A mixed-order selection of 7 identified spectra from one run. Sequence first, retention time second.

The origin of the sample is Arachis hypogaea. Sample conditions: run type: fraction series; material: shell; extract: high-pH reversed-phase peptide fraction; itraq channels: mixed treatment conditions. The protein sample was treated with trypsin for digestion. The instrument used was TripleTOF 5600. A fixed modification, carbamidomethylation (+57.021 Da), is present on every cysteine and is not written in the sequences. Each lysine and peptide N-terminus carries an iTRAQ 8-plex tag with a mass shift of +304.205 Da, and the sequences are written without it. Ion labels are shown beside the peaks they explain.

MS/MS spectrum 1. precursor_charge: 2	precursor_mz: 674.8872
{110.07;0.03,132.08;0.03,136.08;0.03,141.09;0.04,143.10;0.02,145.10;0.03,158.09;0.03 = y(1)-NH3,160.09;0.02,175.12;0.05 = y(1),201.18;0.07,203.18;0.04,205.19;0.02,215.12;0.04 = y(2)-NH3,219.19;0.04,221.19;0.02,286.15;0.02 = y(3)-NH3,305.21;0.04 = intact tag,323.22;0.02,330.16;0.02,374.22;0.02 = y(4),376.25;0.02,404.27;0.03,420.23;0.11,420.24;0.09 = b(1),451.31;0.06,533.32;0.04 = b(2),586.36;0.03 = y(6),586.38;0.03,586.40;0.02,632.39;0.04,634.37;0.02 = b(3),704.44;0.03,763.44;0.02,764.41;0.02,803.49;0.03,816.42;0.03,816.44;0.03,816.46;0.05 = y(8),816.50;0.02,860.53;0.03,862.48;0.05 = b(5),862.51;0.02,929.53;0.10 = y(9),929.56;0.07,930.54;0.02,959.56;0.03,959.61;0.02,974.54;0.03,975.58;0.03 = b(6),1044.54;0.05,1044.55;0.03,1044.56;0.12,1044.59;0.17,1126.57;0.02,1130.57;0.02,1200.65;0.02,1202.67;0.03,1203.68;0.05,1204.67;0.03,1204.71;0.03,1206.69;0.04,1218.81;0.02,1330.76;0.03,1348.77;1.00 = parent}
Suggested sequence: DITEVIAAGR [0.99]
RT (min): 21.5

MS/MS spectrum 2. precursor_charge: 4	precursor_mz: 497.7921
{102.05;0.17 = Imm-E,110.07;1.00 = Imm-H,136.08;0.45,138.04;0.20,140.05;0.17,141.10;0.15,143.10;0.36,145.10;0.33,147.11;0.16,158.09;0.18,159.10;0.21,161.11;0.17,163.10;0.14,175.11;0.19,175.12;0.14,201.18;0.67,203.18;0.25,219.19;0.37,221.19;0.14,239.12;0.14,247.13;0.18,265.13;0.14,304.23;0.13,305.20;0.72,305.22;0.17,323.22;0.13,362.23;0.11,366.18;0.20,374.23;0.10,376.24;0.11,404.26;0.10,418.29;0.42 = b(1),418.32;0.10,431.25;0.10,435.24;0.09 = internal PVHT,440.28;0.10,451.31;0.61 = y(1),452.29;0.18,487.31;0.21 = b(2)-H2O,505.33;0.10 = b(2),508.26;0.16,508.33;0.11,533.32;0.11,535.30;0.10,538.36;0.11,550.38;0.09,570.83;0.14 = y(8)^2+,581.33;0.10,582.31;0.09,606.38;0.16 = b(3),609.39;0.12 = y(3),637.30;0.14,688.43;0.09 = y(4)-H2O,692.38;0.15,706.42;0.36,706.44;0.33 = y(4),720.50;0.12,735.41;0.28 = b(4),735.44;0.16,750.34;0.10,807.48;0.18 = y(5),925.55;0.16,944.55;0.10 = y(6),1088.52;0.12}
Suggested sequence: LSTEIPVHTPASK [0.99]
RT (min): 15.9

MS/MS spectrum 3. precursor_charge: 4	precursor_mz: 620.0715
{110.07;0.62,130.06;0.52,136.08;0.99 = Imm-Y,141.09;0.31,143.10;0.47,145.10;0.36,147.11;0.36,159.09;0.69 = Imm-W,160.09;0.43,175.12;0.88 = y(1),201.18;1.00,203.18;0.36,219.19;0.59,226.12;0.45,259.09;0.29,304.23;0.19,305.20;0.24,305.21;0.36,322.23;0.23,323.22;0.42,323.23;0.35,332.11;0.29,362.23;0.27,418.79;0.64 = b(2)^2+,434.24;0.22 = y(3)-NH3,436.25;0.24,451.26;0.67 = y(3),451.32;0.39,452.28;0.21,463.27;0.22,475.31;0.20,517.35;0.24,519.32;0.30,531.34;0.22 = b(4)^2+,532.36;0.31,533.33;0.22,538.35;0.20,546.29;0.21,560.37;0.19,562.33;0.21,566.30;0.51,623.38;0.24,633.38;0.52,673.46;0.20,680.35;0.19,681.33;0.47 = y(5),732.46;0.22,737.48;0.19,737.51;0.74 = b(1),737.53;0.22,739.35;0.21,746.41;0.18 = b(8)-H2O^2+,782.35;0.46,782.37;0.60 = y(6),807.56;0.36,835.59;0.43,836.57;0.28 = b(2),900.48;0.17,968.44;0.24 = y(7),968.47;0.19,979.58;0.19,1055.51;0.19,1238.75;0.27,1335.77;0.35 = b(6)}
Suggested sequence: KVPQCNSSWTDDYIR [0.99]
RT (min): 17.3

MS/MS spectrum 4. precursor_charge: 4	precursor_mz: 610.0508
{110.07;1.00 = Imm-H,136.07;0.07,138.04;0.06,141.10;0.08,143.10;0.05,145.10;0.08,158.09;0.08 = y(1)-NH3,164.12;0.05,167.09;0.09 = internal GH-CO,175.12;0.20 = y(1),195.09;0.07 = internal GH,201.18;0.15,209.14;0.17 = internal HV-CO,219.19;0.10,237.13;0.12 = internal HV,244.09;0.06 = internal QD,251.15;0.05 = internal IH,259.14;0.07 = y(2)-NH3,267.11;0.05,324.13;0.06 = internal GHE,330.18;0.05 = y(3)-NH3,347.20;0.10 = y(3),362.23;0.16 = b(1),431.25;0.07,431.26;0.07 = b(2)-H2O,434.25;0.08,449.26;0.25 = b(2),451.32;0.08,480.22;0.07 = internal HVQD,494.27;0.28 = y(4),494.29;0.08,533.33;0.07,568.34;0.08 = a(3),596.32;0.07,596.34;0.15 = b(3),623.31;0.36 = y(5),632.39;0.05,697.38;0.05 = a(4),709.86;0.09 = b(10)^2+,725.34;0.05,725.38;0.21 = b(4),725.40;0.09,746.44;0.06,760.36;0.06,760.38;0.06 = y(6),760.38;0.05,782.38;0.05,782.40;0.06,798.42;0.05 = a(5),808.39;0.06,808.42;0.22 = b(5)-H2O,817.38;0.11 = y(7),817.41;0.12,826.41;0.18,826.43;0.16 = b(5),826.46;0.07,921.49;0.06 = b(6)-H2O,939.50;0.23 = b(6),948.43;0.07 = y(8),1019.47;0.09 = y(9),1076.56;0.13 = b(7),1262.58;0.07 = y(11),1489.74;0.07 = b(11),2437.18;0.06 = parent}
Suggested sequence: GSFETIHVQDAMGHEFATR [0.99]
RT (min): 21.9

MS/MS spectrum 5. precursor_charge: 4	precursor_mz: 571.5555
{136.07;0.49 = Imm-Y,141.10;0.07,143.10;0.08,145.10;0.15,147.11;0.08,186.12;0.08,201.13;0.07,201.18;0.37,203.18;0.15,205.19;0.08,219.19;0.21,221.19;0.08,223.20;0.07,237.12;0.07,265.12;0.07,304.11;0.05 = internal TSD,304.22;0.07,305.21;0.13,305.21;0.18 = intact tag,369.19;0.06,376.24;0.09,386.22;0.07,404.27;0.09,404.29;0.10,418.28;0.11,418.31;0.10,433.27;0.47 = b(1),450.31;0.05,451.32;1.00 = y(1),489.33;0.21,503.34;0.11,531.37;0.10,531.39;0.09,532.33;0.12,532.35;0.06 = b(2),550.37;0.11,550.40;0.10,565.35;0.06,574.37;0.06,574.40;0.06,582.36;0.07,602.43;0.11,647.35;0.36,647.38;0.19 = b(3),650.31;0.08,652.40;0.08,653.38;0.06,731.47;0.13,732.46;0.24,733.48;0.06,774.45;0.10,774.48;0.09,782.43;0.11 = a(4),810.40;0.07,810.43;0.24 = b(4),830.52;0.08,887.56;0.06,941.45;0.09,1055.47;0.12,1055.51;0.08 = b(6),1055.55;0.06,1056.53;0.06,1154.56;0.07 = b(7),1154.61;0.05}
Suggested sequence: QVDYMNVYTSDLVK [0.99]
RT (min): 31.2

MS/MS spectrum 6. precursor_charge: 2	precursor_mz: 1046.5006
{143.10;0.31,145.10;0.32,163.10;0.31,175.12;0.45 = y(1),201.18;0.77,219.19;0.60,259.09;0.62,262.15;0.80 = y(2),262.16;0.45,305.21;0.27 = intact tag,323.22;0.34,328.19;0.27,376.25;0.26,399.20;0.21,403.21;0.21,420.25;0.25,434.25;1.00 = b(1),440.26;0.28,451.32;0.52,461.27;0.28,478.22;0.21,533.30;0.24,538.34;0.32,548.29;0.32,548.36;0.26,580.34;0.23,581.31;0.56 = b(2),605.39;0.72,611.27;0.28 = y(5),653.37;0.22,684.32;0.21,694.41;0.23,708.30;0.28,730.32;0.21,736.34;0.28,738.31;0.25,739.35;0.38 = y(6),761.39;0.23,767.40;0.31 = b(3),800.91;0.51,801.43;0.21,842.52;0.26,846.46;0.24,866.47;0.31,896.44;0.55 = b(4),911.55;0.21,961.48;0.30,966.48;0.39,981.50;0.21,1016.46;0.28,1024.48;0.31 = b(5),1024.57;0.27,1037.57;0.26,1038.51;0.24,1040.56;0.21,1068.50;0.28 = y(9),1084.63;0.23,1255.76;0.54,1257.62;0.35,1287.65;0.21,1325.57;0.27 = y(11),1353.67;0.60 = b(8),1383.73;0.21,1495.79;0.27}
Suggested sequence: EFWEQITDQSFDSR [0.99]
RT (min): 41.7

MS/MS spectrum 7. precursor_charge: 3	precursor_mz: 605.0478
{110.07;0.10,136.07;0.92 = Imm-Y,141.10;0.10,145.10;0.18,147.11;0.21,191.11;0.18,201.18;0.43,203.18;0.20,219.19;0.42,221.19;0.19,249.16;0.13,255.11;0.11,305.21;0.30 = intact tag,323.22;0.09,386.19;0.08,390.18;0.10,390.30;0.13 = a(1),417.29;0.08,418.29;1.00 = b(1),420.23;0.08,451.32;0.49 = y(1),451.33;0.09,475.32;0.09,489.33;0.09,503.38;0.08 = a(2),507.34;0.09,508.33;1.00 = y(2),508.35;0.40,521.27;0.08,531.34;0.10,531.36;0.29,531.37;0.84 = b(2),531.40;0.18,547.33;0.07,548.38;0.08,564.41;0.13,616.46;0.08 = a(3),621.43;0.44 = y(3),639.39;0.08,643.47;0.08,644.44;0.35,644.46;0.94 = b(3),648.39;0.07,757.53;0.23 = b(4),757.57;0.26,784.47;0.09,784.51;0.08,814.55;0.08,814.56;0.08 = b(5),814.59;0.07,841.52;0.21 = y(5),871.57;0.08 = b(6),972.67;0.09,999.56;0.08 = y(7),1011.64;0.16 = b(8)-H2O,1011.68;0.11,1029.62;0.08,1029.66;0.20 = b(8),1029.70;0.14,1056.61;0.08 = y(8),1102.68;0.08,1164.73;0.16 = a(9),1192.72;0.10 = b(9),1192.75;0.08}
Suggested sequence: ILIIGGTGYIGK [0.99]
RT (min): 35.5